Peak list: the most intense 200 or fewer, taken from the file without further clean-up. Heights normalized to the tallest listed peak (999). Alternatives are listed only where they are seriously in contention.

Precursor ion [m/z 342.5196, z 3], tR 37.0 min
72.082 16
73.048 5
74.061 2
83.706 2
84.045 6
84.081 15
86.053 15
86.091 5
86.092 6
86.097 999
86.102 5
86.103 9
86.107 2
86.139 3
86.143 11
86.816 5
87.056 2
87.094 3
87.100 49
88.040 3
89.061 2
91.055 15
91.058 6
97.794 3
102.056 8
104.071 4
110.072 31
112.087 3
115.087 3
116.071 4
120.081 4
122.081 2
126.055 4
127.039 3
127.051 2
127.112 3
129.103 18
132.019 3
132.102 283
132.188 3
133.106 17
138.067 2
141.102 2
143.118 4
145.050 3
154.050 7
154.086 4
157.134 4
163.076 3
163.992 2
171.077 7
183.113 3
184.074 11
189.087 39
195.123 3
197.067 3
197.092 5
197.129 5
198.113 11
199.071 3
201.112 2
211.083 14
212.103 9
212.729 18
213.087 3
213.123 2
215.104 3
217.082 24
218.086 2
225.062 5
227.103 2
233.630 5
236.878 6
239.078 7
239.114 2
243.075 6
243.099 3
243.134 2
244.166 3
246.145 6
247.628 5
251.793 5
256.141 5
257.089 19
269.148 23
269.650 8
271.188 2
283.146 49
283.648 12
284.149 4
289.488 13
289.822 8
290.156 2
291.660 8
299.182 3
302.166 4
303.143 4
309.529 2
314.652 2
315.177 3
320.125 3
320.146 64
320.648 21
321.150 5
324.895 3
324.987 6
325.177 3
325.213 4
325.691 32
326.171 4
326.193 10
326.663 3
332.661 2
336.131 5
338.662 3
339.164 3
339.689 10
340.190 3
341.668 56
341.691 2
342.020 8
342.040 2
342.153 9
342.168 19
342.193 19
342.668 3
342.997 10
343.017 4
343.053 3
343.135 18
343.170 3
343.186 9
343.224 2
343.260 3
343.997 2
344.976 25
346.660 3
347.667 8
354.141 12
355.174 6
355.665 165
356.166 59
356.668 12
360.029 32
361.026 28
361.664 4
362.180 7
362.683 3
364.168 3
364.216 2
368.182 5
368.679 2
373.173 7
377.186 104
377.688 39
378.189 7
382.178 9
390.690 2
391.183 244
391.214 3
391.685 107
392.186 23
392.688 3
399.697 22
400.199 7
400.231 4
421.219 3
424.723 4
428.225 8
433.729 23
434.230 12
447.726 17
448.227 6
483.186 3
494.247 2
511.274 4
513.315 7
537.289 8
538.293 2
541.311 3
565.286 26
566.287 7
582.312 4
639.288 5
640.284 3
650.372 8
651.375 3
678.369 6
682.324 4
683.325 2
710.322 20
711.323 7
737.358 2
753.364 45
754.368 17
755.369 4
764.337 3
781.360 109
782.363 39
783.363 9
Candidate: SEHERAAIL
Posterior probability: 99%
Formula: C43H72N14O15 | Share of listed intensity explained: 65% | From protein: GATOR1 complex protein NPRL3 (NPRL3, Q12980)
Labelled peaks:
84.045,E-H2O immonium
86.097,L/I immonium
102.056,E immonium
110.072,H immonium
112.087,R-NH3 immonium
132.102,y1
133.106,y1 iso1
189.087,a2
199.071,b2-H2O
217.082,b2
218.086,b2 iso1
299.182,int. RAA
320.146,b5++
320.648,b5++ iso1
321.150,b5++ iso2
336.131,b3-H2O
346.660,b6-H2O++
354.141,b3
355.665,b6++
356.166,b6++ iso1
356.668,b6++ iso2
382.178,b7-H2O++
391.183,b7++
391.685,b7++ iso1
392.186,b7++ iso2
392.688,b7++ iso3
428.225,int. ERAA
447.726,b8++
448.227,b8++ iso1
483.186,b4
494.247,int. HERA
639.288,b5
682.324,a6
683.325,a6 iso1
710.322,b6
711.323,b6 iso1
753.364,a7
754.368,a7 iso1
755.369,a7 iso2
764.337,b7-NH3
781.360,b7
782.363,b7 iso1
783.363,b7 iso2

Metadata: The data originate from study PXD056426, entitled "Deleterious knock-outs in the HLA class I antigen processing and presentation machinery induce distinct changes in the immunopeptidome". The material is from Homo sapiens. The sample: strain: HAP1; material: cultured cells; extract: HLA class I immunopeptides (W6/32 immunoprecipitation). Enzyme: none (no digestion step). Acquired on Q Exactive HF with HCD.